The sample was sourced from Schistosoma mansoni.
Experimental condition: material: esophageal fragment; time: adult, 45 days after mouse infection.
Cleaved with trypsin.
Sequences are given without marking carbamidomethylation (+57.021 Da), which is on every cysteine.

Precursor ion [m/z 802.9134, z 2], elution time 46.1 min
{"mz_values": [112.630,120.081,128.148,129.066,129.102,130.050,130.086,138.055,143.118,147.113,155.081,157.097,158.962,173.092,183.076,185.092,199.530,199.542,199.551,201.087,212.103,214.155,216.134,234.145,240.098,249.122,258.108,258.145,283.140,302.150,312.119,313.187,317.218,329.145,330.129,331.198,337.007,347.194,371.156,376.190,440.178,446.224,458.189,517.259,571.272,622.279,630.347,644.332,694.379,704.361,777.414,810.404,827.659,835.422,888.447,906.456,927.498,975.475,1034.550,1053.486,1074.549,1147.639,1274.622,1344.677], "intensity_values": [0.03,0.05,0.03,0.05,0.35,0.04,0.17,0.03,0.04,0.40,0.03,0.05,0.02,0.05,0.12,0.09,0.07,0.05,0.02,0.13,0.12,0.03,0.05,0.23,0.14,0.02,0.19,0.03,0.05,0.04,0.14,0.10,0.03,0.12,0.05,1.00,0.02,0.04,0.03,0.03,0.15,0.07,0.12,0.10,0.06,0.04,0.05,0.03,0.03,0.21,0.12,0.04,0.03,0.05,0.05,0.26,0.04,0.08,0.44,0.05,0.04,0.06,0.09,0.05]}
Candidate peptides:
  EAEQIKEFLADPSK	high, 99%
PTMs: none; Molecular formula: C71H113N17O25; Calculated mass: 1603.8094 Da; Share of listed intensity explained: 79%; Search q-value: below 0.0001; Protein: 60S acidic ribosomal protein P0 (C4PZS5); Precursor neutral mass: 1603.812 Da; Stretches of unproven order: E1-A2
Labelled peaks: 120.081 [imm(F)]; 129.102 [y1-H2O]; 130.086 [y1-NH3]; 147.113 [y1]; 157.097 [int PS-CO]; 173.092 [a2]; 183.076 [b2-H2O]; 185.092 [int PS]; 201.087 [b2]; 216.134 [y2-H2O]; 234.145 [y2]; 240.098 [int EQ-H2O]; 258.108 [int EQ]; 258.145 [int KE]; 312.119 [b3-H2O]; 313.187 [y3-H2O]; 329.145 [int AEQ]; 330.129 [b3]; 331.198 [y3]; 371.156 [int ADPS]; 440.178 [b4-H2O]; 446.224 [y4]; 458.189 [b4]; 517.259 [y5]; 571.272 [b5]; 630.347 [y6]; 777.414 [y7]; 810.404 [b7-H2O]; 888.447 [y8-H2O]; 906.456 [y8]; 975.475 [b8]; 1034.550 [y9]; 1147.639 [y10]; 1274.622 [b11]